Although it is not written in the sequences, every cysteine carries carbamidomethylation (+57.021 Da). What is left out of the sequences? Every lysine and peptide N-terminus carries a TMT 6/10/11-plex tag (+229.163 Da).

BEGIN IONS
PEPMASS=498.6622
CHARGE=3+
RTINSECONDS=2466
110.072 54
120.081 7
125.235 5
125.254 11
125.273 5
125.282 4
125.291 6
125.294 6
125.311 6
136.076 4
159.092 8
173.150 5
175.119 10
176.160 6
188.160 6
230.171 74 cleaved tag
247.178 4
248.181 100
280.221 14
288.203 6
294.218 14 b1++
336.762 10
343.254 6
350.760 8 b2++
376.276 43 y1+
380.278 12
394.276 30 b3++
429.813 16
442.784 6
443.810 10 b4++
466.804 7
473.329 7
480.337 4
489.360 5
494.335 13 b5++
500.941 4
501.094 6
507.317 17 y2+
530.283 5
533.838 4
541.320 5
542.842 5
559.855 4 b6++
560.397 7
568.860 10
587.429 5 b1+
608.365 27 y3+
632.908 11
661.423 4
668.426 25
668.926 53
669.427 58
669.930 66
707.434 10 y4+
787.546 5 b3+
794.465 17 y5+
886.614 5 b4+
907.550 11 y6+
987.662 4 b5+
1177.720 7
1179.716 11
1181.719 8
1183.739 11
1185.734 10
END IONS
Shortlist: {"KLSVTMK": "high, 99%"}
Mods: only the fixed ones; Theoretical neutral mass: 1492.9620 Da; Matched intensity: 31%; Protein: Caveolae associated protein 2b (A0A8C4YUF4); Protein positions: 81-87; Protein's organism: Gadus morhua; Precursor neutral mass: 1492.965 Da; Order taken from the database: none

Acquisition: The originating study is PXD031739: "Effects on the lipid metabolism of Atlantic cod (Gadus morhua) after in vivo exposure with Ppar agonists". The sample was taken from Gadus morhua. Liver lysed in urea, trypsin digested, TMT 10-plex labelled, high-pH reversed-phase fractionated into 8 fractions, 2-hour nano-LC gradient, Q Exactive HF. Recorded for this sample: material: liver. The enzyme used for digestion was trypsin. Fragmentation: HCD.